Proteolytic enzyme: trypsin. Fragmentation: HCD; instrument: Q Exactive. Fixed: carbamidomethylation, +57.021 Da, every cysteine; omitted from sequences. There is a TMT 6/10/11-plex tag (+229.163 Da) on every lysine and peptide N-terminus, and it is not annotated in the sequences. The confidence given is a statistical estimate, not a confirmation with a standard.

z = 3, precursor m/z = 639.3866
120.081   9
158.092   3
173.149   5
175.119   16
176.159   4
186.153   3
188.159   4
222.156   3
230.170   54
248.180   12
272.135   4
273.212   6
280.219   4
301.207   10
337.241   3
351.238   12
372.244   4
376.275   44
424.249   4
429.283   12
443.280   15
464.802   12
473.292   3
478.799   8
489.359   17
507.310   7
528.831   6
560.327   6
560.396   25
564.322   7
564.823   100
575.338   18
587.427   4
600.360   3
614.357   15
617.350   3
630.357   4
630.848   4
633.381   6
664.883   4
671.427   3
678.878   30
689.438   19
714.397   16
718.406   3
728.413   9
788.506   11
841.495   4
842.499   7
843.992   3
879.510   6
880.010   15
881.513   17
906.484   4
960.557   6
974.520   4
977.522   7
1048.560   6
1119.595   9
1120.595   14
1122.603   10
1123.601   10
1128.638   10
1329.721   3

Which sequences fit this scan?
KGGPSAGDVEAIK
Certainty: 99%

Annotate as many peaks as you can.
| m/z | ion |
|---|---|
| 564.823 | b(8)(2+) |
| 230.170 | tag ion |
| 376.275 | y(1) |
| 678.878 | b(10)(2+) |
| 560.396 | y(3) |
| 689.438 | y(4) |
| 489.359 | y(2) |
| 714.397 | b(11)(2+) |
| 614.357 | b(9)(2+) |
| 443.280 | b(5)(2+) |
| 351.238 | b(3)(2+) |
| 788.506 | y(5) |
| 1128.638 | b(8) |
| 478.799 | b(6)(2+) |
| 507.310 | b(7)(2+) |
| 960.557 | y(7) |
| 633.381 | p-H2O(3+) |
| 587.427 | b(1) |
| 671.427 | y(4)-H2O |
| 1329.721 | y(12) |

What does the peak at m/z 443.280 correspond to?
The m/z 443.280 peak is b(5)(2+), meaning the first 5 residues (KGGPS), charge 2+.

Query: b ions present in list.
b1, b3, b5, b6, b7, b8, b9, b10 and b11.

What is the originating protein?
U2 small nuclear ribonucleoprotein A' (Snrpa1, P57784), residues 193 to 205.